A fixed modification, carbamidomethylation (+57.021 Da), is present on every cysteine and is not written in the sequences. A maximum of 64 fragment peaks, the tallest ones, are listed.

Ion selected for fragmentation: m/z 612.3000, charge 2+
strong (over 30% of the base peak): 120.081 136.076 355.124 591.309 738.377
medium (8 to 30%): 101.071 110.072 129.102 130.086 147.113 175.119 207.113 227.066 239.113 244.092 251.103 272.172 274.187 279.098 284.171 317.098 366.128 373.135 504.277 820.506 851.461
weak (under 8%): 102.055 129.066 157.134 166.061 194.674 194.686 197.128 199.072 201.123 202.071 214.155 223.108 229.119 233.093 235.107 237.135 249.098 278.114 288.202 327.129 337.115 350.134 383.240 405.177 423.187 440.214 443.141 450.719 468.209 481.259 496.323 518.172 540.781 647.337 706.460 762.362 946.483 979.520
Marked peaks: y(1) +R (175.119) | y(2) +V (274.187) | y(4) +TE (504.277) | y(5) +S (591.309) | y(6) +F (738.377) | y(7) +I (851.461) | y(8) +Q (979.520) | b(3) +EDQ (373.135) | y(8)-H2O^2 (481.259) | b(2)-H2O (227.066) | b(3)-H2O (355.124) | b(4)-H2O (468.209) | a(1) (102.055) | int(EV-CO) (201.123) | int(FS-CO) (207.113) | int(EV) (229.119) | int(FS) (235.107) | int(DQ) (244.092) | Q immonium (101.071) | F immonium (120.081)
Potential peptides:
1) EDQIFSTEVR	99%
Calculated mass: 1222.5830 Da
Mass error: +2.0 ppm
Organism: Homo sapiens
Neutral mass: 1222.585 Da
Residues whose order the peaks leave open: E1-D2, T7-E8

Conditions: Biological source: Homo sapiens. Sample details: extract: depleted plasma, basic reversed-phase peptide fraction; fraction: 4. The digesting enzyme was trypsin. Spectra were acquired by HCD fragmentation.